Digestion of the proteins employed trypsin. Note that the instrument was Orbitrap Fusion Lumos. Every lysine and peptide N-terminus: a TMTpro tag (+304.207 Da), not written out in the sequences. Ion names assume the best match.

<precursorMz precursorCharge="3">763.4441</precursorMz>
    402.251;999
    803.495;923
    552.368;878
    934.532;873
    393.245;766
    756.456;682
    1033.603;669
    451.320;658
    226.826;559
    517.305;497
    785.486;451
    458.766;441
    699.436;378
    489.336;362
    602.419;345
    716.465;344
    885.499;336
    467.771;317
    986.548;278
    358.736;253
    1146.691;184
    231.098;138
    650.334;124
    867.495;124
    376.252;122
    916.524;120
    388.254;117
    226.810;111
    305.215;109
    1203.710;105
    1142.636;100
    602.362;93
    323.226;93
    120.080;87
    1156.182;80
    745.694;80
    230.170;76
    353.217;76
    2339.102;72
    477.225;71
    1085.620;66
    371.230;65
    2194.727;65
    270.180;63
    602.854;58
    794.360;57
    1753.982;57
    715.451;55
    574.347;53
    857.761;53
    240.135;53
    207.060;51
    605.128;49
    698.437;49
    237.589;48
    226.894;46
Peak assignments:
y1 +K	451.320
y2 +T	552.368
y3 +F	699.436
y4 +G	756.456
y5 +E	885.499
y6 +T	986.548
y7 +V	1085.620
y8 +G	1142.636
b1 +A	376.252
b2 +L	489.336
b3 +L	602.419
b4 +N	716.465
b5 +S	803.495
b6 +M	934.532
b7 +V	1033.603
b8 +I	1146.691
b9 +G	1203.710
y5-H2O	867.495
b5-H2O	785.486
b6-H2O	916.524
internal-TE	231.098
internal-VIG	270.180
internal-IGVT	371.230
imm F	120.080
cleaved tag	305.215
Best candidate: ALLNSMVIGVTEGFTK, 99%
PTMs: only the fixed ones; Chemical formula: C91[13C]14H176N20[15N]4O29S; Monoisotopic mass: 2287.3107 Da; Mass error: -0.1 ppm; Bond coverage: 15 of 15; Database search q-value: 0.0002; Precursor neutral mass: 2287.310 Da